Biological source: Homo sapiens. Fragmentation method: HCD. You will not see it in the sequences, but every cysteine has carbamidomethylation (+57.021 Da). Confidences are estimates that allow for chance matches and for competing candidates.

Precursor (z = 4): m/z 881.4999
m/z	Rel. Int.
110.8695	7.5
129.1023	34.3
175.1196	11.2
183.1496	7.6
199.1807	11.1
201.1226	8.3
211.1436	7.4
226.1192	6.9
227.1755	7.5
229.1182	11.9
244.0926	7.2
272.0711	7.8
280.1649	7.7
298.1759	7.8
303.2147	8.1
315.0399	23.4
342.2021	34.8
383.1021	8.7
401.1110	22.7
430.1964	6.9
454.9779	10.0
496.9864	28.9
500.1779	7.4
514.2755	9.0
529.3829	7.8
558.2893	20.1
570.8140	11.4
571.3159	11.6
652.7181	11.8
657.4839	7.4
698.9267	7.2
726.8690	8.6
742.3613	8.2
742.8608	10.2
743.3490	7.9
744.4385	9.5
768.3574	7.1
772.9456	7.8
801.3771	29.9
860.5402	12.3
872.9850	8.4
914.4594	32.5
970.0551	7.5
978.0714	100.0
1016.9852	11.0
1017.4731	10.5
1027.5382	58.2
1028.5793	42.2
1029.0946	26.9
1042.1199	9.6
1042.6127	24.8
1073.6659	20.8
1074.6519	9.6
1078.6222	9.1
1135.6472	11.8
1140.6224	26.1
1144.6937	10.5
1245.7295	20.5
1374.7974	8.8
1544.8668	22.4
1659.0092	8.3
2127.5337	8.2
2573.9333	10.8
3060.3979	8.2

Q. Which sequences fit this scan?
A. KSENVQDLLLLDVTPLSLGIETAGGVMTVLIKR (prob. 99%)

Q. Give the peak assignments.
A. 175.1196 y1+, 183.1496 internal PL-CO, 199.1807 internal LL-CO, 201.1226 internal VT, 211.1436 internal PL, 227.1755 internal LL, 229.1182 internal DL, 244.0926 internal EN, 280.1649 internal VTP-H2O, 298.1759 internal VTP, 303.2147 y2+, 342.2021 internal DLL, 430.1964 internal SENV, 514.2755 b9++, 529.3829 y4+, 558.2893 b5+, 570.8140 b10++, 571.3159 b10++ isotope, 744.4385 y14++, 772.9456 y15++, 801.3771 b7+, 860.5402 y7+, 914.4594 b8+, 978.0714 y19++, 1027.5382 b9+, 1073.6659 y10+, 1135.6472 y22++, 1140.6224 b10+, 1144.6937 y11+, 1245.7295 y12+, 1374.7974 y13+, 1544.8668 y15+

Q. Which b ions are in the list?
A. b5, b7, b8, b9 and b10.

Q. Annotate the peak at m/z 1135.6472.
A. m/z 1135.6472 corresponds to y22++, i.e. the last 22 residues (DVTPLSLGIETAGGVMTVLIKR), charge 2+.

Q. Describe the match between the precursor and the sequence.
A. The error is -1.1 ppm relative to the theoretical m/z of 881.5008.